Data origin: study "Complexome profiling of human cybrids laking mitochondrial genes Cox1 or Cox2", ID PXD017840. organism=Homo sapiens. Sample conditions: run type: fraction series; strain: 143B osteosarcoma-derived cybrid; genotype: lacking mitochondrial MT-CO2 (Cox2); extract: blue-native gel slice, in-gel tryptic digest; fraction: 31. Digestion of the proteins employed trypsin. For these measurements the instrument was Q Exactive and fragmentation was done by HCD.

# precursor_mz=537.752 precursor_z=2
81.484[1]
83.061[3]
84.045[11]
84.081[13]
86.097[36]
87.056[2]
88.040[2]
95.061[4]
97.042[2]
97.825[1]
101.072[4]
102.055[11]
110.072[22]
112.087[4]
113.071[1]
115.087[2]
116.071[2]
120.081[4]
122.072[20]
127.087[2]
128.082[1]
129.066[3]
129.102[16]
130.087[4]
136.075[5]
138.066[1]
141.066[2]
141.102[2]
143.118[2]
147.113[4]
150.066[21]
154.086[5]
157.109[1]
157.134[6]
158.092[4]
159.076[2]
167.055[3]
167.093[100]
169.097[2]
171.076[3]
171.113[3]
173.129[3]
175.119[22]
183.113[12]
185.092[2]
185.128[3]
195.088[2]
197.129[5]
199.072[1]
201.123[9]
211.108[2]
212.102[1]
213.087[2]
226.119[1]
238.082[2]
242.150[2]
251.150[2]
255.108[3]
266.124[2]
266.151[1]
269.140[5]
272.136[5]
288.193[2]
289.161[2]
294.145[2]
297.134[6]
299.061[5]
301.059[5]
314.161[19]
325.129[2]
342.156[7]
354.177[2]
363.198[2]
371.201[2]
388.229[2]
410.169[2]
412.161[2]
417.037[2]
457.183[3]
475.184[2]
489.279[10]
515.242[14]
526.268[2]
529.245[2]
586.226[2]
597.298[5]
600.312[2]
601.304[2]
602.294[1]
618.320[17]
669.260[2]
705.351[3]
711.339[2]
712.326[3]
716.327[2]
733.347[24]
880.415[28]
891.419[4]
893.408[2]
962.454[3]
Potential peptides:
  (+57.02)-HFDETVNR (60%)
  H(+57.02)FDETVNR (25%)
Protein: Dolichyl-diphosphooligosaccharide--protein glycosyltransferase subunit 1 (RPN1, P04843); Protein's organism: Homo sapiens
Fragment ions under the best match: 84.045 [immonium E-H2O]; 87.056 [immonium N]; 88.040 [immonium D]; 102.055 [immonium E]; 110.072 [immonium H]; 112.087 [immonium R-NH3]; 120.081 [immonium F]; 157.109 [y1-H2O]; 158.092 [y1-NH3]; 167.093 [a1]; 173.129 [internal TV-CO]; 175.119 [y1]; 183.113 [internal TV-H2O]; 195.088 [b1]; 201.123 [internal TV]; 272.136 [y2-NH3]; 289.161 [y2]; 314.161 [a2]; 342.156 [b2]; 371.201 [y3-NH3]; 388.229 [y3]; 457.183 [b3]; 489.279 [y4]; 586.226 [b4]; 600.312 [y5-H2O]; 618.320 [y5]; 669.260 [b5-H2O]; 716.327 [y6-NH3]; 733.347 [y6]; 880.415 [y7]